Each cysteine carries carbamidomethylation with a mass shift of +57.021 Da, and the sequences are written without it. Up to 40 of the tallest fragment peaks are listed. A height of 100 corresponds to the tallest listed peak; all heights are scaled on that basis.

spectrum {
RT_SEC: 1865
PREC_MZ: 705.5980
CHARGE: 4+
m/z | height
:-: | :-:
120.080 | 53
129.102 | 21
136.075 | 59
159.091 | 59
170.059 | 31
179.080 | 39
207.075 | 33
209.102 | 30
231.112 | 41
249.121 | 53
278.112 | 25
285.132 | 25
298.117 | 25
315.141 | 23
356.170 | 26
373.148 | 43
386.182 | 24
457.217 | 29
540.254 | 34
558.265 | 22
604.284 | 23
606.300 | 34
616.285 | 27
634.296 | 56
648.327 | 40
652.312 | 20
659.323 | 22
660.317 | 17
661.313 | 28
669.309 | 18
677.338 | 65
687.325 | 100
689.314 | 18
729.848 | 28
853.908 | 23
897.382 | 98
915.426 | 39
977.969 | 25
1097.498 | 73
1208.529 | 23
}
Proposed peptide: no peptide assigned

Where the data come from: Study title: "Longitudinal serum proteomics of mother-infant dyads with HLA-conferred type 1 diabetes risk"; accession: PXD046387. The sample was obtained from Homo sapiens. Experimental condition: material: serum; clinical group: HLA-conferred type 1 diabetes risk; time: time of delivery. Digest: trypsin. MS instrument: Q Exactive HF | fragmentation: HCD.